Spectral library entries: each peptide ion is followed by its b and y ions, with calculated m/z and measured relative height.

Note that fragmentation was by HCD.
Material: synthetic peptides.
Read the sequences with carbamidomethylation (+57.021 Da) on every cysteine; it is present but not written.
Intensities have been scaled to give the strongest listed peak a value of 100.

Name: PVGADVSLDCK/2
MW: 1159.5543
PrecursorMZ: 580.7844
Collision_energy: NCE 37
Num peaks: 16
147.113 12 y1
197.128 31 b2
254.150 21 b3
307.143 100 y2
325.187 6 b4
422.170 39 y3
440.214 13 b5
535.254 19 y4
539.282 2 b6
622.286 43 y5
721.355 24 y6
836.382 13 y7
854.425 1 b9
907.419 7 y8
964.440 51 y9
1063.509 18 y10

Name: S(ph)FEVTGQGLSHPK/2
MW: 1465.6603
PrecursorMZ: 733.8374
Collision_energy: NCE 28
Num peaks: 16
244.166 30 y2
315.074 14 b2
381.224 5 y3
444.117 30 b3
462.749 8 y9^2
468.257 14 y4
512.283 14 y10^2
576.804 12 y11^2
638.362 20 y6
650.338 4 y12^2
766.421 6 y7
823.442 54 y8
924.490 100 y9
1023.558 48 y10
1152.601 8 y11
1223.509 6 b11

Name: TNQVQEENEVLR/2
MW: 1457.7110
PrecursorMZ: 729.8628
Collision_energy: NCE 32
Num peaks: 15
175.119 18 y1
216.098 37 b2
288.203 14 y2
344.156 62 b3
387.271 13 y3
443.225 15 b4
508.754 1 y8^2
516.314 7 y4
571.283 1 b5
630.357 20 y5
759.400 31 y6
888.442 53 y7
1016.501 100 y8
1115.569 55 y9
1243.628 13 y10

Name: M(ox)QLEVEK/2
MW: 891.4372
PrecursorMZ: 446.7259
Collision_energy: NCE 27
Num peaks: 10
147.113 40 y1
276.101 37 b2
276.155 30 y2
309.179 1 y5^2
375.224 27 y3
389.185 16 b3
504.266 54 y4
518.228 12 b4
617.350 100 y5
745.409 24 y6

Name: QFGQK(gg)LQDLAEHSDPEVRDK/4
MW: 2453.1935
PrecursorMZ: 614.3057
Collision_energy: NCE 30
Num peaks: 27
147.113 13 y1
259.158 6 y4^2
276.134 9 b2
333.156 10 b3
372.206 76 y6^2
408.722 6 b6^2
461.214 9 b4
517.309 17 y4
541.765 20 y9^2
584.623 4 y15^3
606.286 27 y10^2
641.805 34 y11^2
646.352 10 y5
646.638 5 b16^3
665.336 18 y16^3
698.347 39 y12^2
743.405 73 y6
755.860 100 y13^2
770.037 6 b19^3
776.052 6 y19^3
816.436 5 b6
819.890 55 y14^2
858.432 12 y7
876.432 24 y15^2
945.464 13 y8
997.500 5 y16^2
1082.522 4 y9

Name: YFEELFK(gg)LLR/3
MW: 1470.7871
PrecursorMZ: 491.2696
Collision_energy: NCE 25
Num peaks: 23
175.119 34 y1
201.147 1 y3^2
288.203 49 y2
311.139 41 b2
322.216 42 y4^2
395.750 50 y5^2
401.287 100 y3
440.182 11 b3
452.292 26 y6^2
516.814 12 y7^2
536.261 7 b7^2
569.224 25 b4
581.335 73 y8^2
592.803 1 b8^2
643.425 73 y4
654.869 91 y9^2
682.308 29 b5
790.493 42 y5
829.377 13 b6
903.577 21 y6
1032.620 14 y7
1071.515 4 b7
1184.599 2 b8

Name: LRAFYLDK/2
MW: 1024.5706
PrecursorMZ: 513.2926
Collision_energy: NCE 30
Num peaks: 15
147.113 65 y1
262.140 64 y2
270.192 7 b2
326.184 2 b5^2
341.230 3 b3
375.224 12 y3
440.240 1 b7^2
456.751 3 y7^2
488.298 20 b4
538.287 5 y4
651.361 71 b5
685.356 1 y5
756.393 9 y6
764.445 62 b6
879.472 100 b7

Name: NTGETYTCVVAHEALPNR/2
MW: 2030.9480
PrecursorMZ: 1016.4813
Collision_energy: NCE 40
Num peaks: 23
175.119 35 y1
216.098 78 b2
273.119 11 b3
289.162 5 y2
386.215 94 y3
402.162 13 b4
499.299 26 y4
503.210 5 b5
570.336 62 y5
633.325 7 y11^2
699.378 41 y6
767.336 9 b14^2
836.437 61 y7
880.425 5 y15^2
907.474 100 y8
1006.543 80 y9
1105.611 42 y10
1265.642 55 y11
1333.584 4 b12
1366.690 70 y12
1529.753 28 y13
1630.801 17 y14
1816.865 4 y16

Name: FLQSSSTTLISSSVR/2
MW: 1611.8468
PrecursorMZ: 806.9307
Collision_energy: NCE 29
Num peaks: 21
175.119 11 y1
261.160 31 b2
274.187 3 y2
361.219 7 y3
389.218 22 b3
448.251 15 y4
476.250 7 b4
535.283 63 y5
563.282 2 b5
648.367 42 y6
676.854 5 y13^2
761.452 29 y7
852.410 1 b8
862.499 32 y8
963.547 34 y9
965.494 1 b9
1050.579 54 y10
1137.611 49 y11
1224.643 100 y12
1352.702 32 y13
1465.786 1 y14